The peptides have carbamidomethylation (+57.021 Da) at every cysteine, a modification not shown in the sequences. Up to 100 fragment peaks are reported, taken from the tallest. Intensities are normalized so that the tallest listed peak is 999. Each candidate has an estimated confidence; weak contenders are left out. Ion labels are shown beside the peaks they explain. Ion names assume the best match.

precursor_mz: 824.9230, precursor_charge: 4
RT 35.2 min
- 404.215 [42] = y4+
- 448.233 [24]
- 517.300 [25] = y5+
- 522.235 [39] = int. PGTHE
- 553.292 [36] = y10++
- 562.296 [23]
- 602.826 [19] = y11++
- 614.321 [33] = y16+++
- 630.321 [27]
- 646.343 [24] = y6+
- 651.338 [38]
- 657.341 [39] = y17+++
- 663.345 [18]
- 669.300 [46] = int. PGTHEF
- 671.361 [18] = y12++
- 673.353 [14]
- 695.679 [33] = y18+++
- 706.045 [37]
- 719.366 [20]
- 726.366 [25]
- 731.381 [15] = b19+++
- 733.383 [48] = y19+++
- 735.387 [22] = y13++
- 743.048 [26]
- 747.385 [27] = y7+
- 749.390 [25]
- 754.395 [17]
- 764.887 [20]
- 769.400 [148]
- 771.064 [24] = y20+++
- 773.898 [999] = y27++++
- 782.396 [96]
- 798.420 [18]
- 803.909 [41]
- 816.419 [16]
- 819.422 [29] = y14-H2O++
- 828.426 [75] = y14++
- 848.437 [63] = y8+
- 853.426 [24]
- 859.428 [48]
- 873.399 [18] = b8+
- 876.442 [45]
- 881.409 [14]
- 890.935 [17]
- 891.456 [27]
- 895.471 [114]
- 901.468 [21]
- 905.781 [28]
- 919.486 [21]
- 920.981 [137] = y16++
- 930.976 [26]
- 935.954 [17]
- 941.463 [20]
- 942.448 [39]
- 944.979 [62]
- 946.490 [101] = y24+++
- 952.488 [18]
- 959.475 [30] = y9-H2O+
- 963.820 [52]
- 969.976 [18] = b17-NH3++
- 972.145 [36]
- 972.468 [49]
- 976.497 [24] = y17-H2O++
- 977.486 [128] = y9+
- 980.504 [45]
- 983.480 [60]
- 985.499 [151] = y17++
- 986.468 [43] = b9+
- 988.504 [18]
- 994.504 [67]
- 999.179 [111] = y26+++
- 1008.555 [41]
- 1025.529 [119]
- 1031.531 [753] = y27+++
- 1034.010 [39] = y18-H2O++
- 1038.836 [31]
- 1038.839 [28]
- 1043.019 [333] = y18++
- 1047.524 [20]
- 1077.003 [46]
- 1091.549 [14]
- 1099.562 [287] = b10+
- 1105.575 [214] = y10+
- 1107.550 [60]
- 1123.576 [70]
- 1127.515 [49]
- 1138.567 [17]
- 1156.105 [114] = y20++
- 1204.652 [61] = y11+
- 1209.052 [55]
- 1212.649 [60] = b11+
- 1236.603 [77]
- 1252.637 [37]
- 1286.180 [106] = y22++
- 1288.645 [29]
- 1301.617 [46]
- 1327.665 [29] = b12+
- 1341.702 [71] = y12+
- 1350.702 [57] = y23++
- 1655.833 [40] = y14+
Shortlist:
* GFPGTHEFLLLDEGKWQHVKETTEIAEGK | 99%
PTMs: none | Theoretical neutral mass: 3295.6513 Da | Mass error: +3.5 ppm | Intensity explained: 67% | Bonds covered: 22 of 28 | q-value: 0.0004 | Order taken from the database: G1-F2, G4-T5, G14-K15, A26-K29

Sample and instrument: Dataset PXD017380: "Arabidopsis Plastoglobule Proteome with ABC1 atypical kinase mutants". The specimen is from Arabidopsis thaliana. Conditions of this sample: strain: Col-0; time: 2.5 weeks growth; medium: soil, 16 hour photoperiod. Digestion was done with trypsin. The mass spectrometer was Q Exactive.